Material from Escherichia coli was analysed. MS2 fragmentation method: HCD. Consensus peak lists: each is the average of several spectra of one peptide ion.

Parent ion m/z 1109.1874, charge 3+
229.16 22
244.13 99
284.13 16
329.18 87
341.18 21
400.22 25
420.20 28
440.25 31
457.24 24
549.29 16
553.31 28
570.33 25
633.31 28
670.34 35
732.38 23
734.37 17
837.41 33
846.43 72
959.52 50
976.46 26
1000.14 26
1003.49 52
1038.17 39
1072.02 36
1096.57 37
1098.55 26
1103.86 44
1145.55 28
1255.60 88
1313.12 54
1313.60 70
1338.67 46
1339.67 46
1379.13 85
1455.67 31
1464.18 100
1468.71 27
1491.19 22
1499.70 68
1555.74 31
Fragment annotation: 420.20 [y3], 633.31 [y5], 732.38 [y6], 846.43 [y7], 959.52 [y8], 1096.57 [y9], 1339.67 [y12], 670.34 [y12(2+)], 1468.71 [y13], 1003.49 [y18(2+)], 1072.02 [y19(2+)], 1145.55 [y20(2+)], 1255.60 [y22(2+)], 1313.12 [y23(2+)], 1555.74 [y28(2+)], 329.18 [b3], 400.22 [b4], 457.24 [b5], 570.33 [b6], 553.31 [b6-NH3], 1313.60 [y23(2+) iso1]
Match: TNLAGLMDGYFHHEASIEGGQ(+0.98)HLNVNVMNR (0.90) or TNLAGLMDGYFHHEASIEGGQHLN(+0.98)VNVMNR (0.05)
Molecular formula: C142H217N43O46S2
Matched intensity: 54%
Cleavages seen: 18 of 29
Species: Escherichia coli